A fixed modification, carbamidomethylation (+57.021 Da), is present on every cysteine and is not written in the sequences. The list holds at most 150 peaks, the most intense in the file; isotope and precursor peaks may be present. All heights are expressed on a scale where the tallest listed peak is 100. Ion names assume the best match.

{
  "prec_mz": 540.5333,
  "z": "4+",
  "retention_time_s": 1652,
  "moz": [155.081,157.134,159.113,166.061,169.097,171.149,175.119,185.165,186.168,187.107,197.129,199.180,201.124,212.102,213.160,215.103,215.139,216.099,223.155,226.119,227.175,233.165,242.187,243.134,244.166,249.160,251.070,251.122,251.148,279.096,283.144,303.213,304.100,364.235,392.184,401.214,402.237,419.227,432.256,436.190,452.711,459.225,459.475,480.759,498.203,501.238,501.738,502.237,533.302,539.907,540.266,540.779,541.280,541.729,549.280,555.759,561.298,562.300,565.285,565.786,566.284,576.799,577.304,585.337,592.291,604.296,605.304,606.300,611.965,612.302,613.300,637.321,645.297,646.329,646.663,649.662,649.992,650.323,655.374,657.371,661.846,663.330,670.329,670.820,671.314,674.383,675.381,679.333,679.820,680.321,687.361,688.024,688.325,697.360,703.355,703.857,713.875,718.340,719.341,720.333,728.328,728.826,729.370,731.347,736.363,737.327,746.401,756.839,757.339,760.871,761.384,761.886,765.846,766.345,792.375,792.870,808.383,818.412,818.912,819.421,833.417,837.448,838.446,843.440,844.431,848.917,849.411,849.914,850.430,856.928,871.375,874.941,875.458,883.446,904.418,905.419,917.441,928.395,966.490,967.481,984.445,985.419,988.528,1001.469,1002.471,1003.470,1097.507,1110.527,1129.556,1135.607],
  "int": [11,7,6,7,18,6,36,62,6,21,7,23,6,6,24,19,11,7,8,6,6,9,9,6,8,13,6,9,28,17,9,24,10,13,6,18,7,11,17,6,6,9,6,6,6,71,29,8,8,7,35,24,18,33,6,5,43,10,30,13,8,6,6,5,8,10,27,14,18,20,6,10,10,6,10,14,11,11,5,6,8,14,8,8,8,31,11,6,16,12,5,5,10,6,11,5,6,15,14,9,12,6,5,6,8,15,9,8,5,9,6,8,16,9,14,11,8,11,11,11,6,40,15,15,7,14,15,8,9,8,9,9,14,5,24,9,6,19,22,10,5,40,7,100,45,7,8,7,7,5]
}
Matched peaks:
mz,ion
185.165,a2
561.298,y4
837.448,y6
175.119,y1
674.383,y5
303.213,y2
213.160,b2
966.490,y7
612.302,y14^3+ iso1
611.965,y14^3+
432.256,y3
838.446,y6 iso1
792.375,y12^2+
649.662,y15^3+
848.917,y13^2+
364.235,int(ILH)
728.328,y11^2+
649.992,y15^3+ iso1
675.381,y5 iso1
650.323,y15^3+ iso2
419.227,y6^2+
792.870,y12^2+ iso1
562.300,y4 iso1
604.296,y9-H2O^2+
459.225,y14^4+
670.820,y10^2+
661.846,b11^2+
917.441,y14^2+
186.168,a2 iso1
459.475,y14^4+ iso1
728.826,y11^2+ iso1
687.361,y16^3+
Proposed sequence: VILHLKDDQMEYLEEKR (prob. 99%)
Modified residues: none
Calculated monoisotopic mass: 2158.1092 Da
Intensity explained: 27%
Bonds covered: 14 of 16
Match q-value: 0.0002

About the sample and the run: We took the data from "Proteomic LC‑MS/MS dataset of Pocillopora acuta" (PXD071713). Sample from Pocillopora acuta. Recorded for this sample: material: whole larvae (pool of 10); time: stage 4 settler. Enzyme: trypsin. Fragment spectra were generated by HCD and measured on Q Exactive HF.